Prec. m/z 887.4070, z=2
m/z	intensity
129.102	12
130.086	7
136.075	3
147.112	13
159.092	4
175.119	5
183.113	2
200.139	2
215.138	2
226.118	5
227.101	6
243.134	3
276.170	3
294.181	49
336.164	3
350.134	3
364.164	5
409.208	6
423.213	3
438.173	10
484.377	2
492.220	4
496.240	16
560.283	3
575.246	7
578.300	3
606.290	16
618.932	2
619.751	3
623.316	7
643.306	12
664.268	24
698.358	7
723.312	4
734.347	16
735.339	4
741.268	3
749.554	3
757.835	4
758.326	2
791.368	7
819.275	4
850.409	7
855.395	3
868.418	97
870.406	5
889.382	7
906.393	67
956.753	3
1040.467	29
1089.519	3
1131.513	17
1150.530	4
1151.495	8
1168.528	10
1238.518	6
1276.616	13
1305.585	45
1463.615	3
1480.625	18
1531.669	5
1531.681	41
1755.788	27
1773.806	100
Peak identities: 147.11 y1 +K; 294.18 y2 +F; 409.21 y3 +D; 496.24 y4 +S; 643.31 y5 +F; 868.42 y7 +PQ; 1040.47 y9 +GD; 1168.53 y10 +Q; 1305.59 y11 +H; 1531.68 y13 +PE; 243.13 b2 +(+27.99)-LT; 606.29 b5 +PEH; 734.35 b6 +Q; 791.37 b7 +G; 906.39 b8 +D; 1131.51 b10 +PQ; 1480.63 b13 +FSD; 129.10 y1-H2O; 130.09 y1-NH3; 276.17 y2-H2O; 850.41 y7-H2O; 1151.50 y10-NH3; 757.84 y13-NH3 2+; 1463.62 b13-NH3; 215.14 a2; 1773.81 precursor; 226.12 int(PQ); 227.10 int(PE); 350.13 int(FSD); 364.16 int(PEH); 438.17 int(HQGD); 492.22 int(PEHQ); 575.25 int(PQFSD); 664.27 int(PEHQGD)
Peptide candidates:
1. (+27.99)-LTPEHQGDPQFSDFK (confidence 85%)
Monoisotopic mass: 1772.8006 Da | Precursor mass error: -0.6 ppm | Explained intensity: 82% | Backbone bonds with an ion: 11 of 14 | Protein match: Type IX secretion system membrane protein PorP/SprF (Fjoh_3951, A5FCV6) | Location: 130-144 | Residues whose order the peaks leave open: L1-T2, P3-E4, P9-Q10

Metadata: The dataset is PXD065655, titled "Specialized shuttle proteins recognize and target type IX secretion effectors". In terms of species, the sample is from Flavobacterium johnsoniae. Peptides were produced with trypsin as the protease. MS/MS acquired on Q Exactive Plus. Processing: isotope clusters collapsed and converted to charge 1; other peaks left as measured.